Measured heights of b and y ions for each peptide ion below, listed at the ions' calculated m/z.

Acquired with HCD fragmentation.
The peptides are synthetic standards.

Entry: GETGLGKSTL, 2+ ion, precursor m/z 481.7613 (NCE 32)
132.1019 35 y1
187.0713 79 b2
233.1496 13 y2
288.1190 15 b3
309.6947 6 y6 2+
320.1816 4 y3
345.1405 7 b4
388.7292 5 y8 2+
448.2766 14 y4
458.2245 4 b5
505.2980 100 y5
515.2460 2 b6
618.3821 33 y6
675.4036 58 y7
730.3730 8 b8
776.4512 39 y8
831.4207 8 b9

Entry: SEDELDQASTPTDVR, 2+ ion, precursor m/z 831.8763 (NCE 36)
175.1190 18 y1
217.0819 29 b2
274.1874 100 y2
332.1089 33 b3
389.2143 4 y3
461.1514 17 b4
574.2355 3 b5
587.3148 37 y5
688.3624 13 y6
689.2625 2 b6
775.3945 42 y7
846.4316 36 y8
974.4902 23 y9
1089.5171 33 y10
1202.6012 10 y11
1331.6438 3 y12
1446.6707 2 y13

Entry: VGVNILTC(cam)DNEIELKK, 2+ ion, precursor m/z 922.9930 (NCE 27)
147.1128 7 y1
157.0972 5 b2
256.1656 11 b3
275.2078 18 y2
370.2085 39 b4
388.2918 16 y3
483.2926 45 b5
517.3344 19 y4
596.3766 21 b6
625.3083 4 y10 2+
630.4185 10 y5
681.8503 8 y11 2+
697.4243 5 b7
738.3923 6 y12 2+
759.4611 4 y6
795.4138 28 y13 2+
844.9480 8 y14 2+
857.4550 2 b8
873.5040 24 y7
972.4819 7 b9
988.5309 15 y8
1148.5616 38 y9
1215.5674 6 b11
1249.6093 100 y10
1328.6515 4 b12
1362.6934 92 y11
1457.6941 5 b13
1475.7775 14 y12
1570.7781 4 b14
1589.8203 7 y13

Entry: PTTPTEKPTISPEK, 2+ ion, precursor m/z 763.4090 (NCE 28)
147.1128 8 y1
199.1077 17 b2
300.1554 24 b3
373.2082 41 y3
460.2402 24 y4
498.2558 3 b5
573.3243 3 y5
577.3086 4 b11 2+
613.8350 77 y11 2+
627.2985 7 b6
664.3588 81 y12 2+
690.3563 9 b13 2+
714.8827 23 y13 2+
755.3934 16 b7
771.4247 45 y7
899.5197 19 y8
1028.5623 8 y9
1066.5779 11 b10
1129.6100 8 y10
1153.6100 21 b11
1226.6627 100 y11
1327.7103 15 y12
1379.7053 4 b13

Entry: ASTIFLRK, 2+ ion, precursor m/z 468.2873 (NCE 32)
147.1128 2 y1
159.0764 10 b2
260.1241 6 b3
282.1868 4 y4 2+
303.2139 5 y2
338.7289 10 y5 2+
373.2082 1 b4
389.2527 14 y6 2+
416.2980 16 y3
432.7687 18 y7 2+
563.3664 100 y4
676.4504 42 y5
777.4981 26 y6
789.4617 1 b7
864.5302 7 y7

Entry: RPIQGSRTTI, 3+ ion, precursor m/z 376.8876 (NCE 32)
132.1019 14 y1
233.1496 3 y2
254.1611 98 b2
367.2452 70 b3
398.2328 7 b7 2+
448.7567 2 b8 2+
495.3038 4 b4
499.2805 5 b9 2+
552.3253 1 b5
577.3304 12 y5
634.3519 100 y6
639.3573 1 b6
762.4105 11 y7

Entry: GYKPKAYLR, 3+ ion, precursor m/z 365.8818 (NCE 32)
175.1190 29 y1
221.0921 4 b2
288.2030 31 y2
323.1896 3 b6 2+
325.7029 9 y5 2+
349.1870 1 b3
374.2292 58 y6 2+
438.2767 35 y7 2+
446.2398 3 b4
451.2664 58 y3
519.8083 2 y8 2+
522.3035 100 y4
574.3348 1 b5
650.3984 51 y5
747.4512 75 y6

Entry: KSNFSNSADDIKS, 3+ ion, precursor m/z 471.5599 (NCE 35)
106.0499 78 y1
216.1343 17 b2
234.1448 100 y2
282.6425 4 b5 2+
330.1772 30 b3
347.2289 48 y3
383.1799 13 b7 2+
462.2558 30 y4
477.2456 48 b4
564.2776 30 b5
577.2828 74 y5
648.3199 35 y6
678.3206 30 b6
735.3519 17 y7
765.3526 17 b7